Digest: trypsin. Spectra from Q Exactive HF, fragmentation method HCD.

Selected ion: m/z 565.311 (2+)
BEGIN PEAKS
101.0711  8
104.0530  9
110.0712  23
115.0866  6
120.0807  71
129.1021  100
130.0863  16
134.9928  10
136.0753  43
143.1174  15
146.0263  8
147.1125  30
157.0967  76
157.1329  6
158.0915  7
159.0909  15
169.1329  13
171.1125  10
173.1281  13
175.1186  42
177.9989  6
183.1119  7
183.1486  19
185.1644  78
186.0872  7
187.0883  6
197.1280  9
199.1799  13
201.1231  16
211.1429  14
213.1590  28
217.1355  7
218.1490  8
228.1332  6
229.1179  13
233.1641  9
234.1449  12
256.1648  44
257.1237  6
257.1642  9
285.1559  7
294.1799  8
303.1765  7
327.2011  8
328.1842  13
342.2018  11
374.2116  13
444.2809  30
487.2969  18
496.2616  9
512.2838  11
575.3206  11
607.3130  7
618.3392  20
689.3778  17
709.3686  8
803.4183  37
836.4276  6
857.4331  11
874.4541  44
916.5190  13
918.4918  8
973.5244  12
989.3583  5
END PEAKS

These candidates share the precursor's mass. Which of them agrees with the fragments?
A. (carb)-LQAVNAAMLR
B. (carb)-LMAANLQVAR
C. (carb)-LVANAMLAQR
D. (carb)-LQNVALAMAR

C, i.e. (carb)-LVANAMLAQR. b and y ions with a match: 4 for A, 3 for B, 13 for C and 4 for D.

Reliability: 85%
Assignments: [(101.07, "immonium Q"), (104.05, "immonium M"), (129.10, "a1"), (143.12, "int(VA-CO)"), (157.10, "b1"), (158.09, "y1-NH3"), (171.11, "int(VA)"), (175.12, "y1"), (186.09, "int(AN)"), (256.16, "b2"), (257.12, "int(ANA)"), (285.16, "int(VAN)"), (303.18, "y2"), (327.20, "b3"), (374.21, "y3"), (487.30, "y4"), (512.28, "b5"), (618.34, "y5"), (689.38, "y6"), (803.42, "y7"), (857.43, "y8-NH3"), (874.45, "y8"), (973.52, "y9")]